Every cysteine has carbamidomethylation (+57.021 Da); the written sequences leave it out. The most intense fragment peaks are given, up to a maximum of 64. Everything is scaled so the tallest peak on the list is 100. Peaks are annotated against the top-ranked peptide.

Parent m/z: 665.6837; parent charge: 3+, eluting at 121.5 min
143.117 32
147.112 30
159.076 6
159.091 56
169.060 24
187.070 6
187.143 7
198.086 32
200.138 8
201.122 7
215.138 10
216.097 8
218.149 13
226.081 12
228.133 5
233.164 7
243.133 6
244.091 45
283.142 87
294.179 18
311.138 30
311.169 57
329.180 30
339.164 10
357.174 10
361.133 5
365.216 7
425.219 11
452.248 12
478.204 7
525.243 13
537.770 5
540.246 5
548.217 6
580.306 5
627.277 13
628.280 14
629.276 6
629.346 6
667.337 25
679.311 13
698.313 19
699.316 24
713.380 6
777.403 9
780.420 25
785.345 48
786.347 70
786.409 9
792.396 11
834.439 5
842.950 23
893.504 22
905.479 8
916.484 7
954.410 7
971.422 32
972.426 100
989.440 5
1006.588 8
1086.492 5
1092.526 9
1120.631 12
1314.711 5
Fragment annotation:
y1 +K: 147.11
y2 +A: 218.15
y3 +F: 365.22
y4 +S: 452.25
y5 +Q: 580.31
y6 +S: 667.34
y7 +L: 780.42
y8 +L: 893.50
y9 +I: 1006.59
y10 +N: 1120.63
y11^2+ +H: 629.35
y12 +G: 1314.71
y14^2+ +EQ: 786.41
y15^2+ +I: 842.95
y16^2+ +F: 916.48
b2 +YF: 311.14
b8: 989.44
y2-H2O: 200.14
y2-NH3: 201.12
y13-NH3^2+: 713.38
y14-H2O^2+: 777.40
y15-NH3^2+: 834.44
a2: 283.14
internal SQ-H2O: 198.09
internal IE-CO: 215.14
internal SQ: 216.10
internal NI: 228.13
internal IE: 243.13
internal LSQ-H2O: 311.17
internal LSQ: 329.18
Sequence: YFIEQGHNILLSQSFAK
Confidence: 0.99
Elemental formula: C93H139N23O26
Intensity explained: 44%
Bond coverage: 15 of 16
Protein match: Aspartate aminotransferase (GOT2, A0A671UCE4)
Organism: Sparus aurata
Measured neutral mass: 1994.029 Da
Residues whose order the peaks leave open: E4-Q5

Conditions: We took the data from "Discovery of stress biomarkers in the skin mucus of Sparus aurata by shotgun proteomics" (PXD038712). The analysed material came from Sparus aurata. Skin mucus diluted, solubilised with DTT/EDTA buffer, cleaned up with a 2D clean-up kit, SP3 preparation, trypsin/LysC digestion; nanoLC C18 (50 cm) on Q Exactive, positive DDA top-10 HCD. The peptides come from proteins digested with trypsin. Which instrument? Q Exactive.